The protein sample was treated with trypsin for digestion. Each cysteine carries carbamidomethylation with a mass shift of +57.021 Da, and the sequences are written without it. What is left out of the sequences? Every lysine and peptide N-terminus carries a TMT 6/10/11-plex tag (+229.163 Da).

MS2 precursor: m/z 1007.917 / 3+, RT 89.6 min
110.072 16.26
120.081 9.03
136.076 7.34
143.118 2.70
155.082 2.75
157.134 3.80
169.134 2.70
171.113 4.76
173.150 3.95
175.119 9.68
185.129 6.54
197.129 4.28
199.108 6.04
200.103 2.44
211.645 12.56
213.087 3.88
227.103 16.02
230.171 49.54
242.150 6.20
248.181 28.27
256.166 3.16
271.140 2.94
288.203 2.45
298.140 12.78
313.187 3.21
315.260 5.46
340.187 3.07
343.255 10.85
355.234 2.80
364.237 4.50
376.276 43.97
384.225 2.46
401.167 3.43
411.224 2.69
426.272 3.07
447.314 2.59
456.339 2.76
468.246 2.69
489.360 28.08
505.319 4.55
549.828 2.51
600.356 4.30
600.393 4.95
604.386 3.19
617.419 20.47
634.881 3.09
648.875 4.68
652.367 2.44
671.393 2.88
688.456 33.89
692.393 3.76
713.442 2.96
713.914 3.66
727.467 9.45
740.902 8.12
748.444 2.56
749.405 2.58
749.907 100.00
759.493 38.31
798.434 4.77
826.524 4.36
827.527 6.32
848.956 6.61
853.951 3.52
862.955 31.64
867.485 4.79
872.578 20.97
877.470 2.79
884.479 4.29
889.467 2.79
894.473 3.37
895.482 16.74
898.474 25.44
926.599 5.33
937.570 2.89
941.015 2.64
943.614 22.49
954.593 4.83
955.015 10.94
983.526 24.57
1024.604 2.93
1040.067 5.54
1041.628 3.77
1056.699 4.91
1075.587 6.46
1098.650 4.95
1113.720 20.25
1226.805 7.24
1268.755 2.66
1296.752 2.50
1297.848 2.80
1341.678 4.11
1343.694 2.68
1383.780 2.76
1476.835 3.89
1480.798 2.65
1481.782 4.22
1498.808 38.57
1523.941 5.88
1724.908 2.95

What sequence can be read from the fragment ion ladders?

In neutral form, the 3+ precursor at m/z 1007.917 has a mass of 3020.729 Da.

y-ion series, C-terminus onward, starting at 19.018 (water plus a proton):
y1 376.276: +357.258 = K(+229.16)
y2 489.360: +113.084 = L/I
y3 617.419: +128.059 = Q
y4 688.456: +71.037 = A
y5 759.493: +71.037 = A
y6 872.578: +113.085 = L/I
y7 943.614: +71.036 = A
y8 1056.699: +113.085 = L/I
y9 1113.720: +57.021 = G
y10 1226.805: +113.085 = L/I
y11 1297.848: +71.043 = A
y13 1523.941: +226.093 = possibly E + P (order not shown)
From the last y ion to the whole peptide (MH+): 1497.80 = an open gap

b ladder, read from the N-terminal end, beginning with a proton (1.007):
b1 343.255: +342.248 = L/I with the terminal +229.16
b2 456.339: +113.084 = L/I
b4 727.467: +271.128 = possibly D + R (order not shown)
b6 954.593: +227.126 = possibly A + R, or L/I + N, or Q + V (order not shown)
b7 1041.628: +87.035 = S
b8 1098.650: +57.022 = G
b10 1296.752: +198.102 = possibly P + T (order not shown)
b11 1383.780: +87.028 = S
b12 1498.808: +115.028 = D
b14 1724.908: +226.100 = possibly E + P (order not shown)

What the steps support is LL[gap 271.128][gap 227.126]SG[gap 198.102]SD[gap 226.100]ALGLALAAQLK; they leave the rest open. Read L as L or I.

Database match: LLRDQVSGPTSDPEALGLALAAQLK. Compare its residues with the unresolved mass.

RD weighs 271.128, for the gap of 271.128.
QV weighs 227.127, for the gap of 227.126.
PT weighs 198.100, for the gap of 198.102.
PE weighs 226.095, for the gap of 226.100.
The peptide's calculated mass is 3020.728 Da.

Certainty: almost certain, 99%
Marked peaks:
143.118 → internal-LG-CO
155.082 → internal-GP
157.134 → internal-AL-CO
171.113 → internal-LG
185.129 → internal-AL
199.108 → internal-PT
200.103 → internal-AQ
213.087 → internal-DP
227.103 → internal-PE
230.171 → cleaved tag
242.150 → internal-QL
256.166 → internal-ALA
271.140 → internal-AAQ
298.140 → internal-PEA
313.187 → internal-AQL
315.260 → a1
343.255 → b1
355.234 → b4-H2O(2+)
364.237 → b4(2+)
376.276 → y1
384.225 → internal-LAAQ
401.167 → internal-PTSD
411.224 → internal-PEAL
456.339 → b2
468.246 → internal-PEALG
489.360 → y2
549.828 → b8(2+)
600.393 → y3-NH3
617.419 → y3
648.875 → b10(2+)
688.456 → y4
692.393 → b11(2+)
727.467 → b4
740.902 → b12-H2O(2+)
749.907 → b12(2+)
759.493 → y5
798.434 → b13(2+)
853.951 → b14-H2O(2+)
862.955 → b14(2+)
872.578 → y6
889.467 → b15-H2O(2+)
898.474 → b15(2+)
926.599 → a6
937.570 → b6-NH3
943.614 → y7
954.593 → b6
955.015 → b16(2+)
983.526 → b17(2+)
1024.604 → b7-NH3
1040.067 → b18(2+)
1041.628 → b7
1056.699 → y8
1075.587 → b19(2+)
1098.650 → b8
1113.720 → y9
1226.805 → y10
1268.755 → a10
1296.752 → b10
1297.848 → y11
1383.780 → b11
1480.798 → b12-H2O
1481.782 → b12-NH3
1498.808 → b12
1523.941 → y13
1724.908 → b14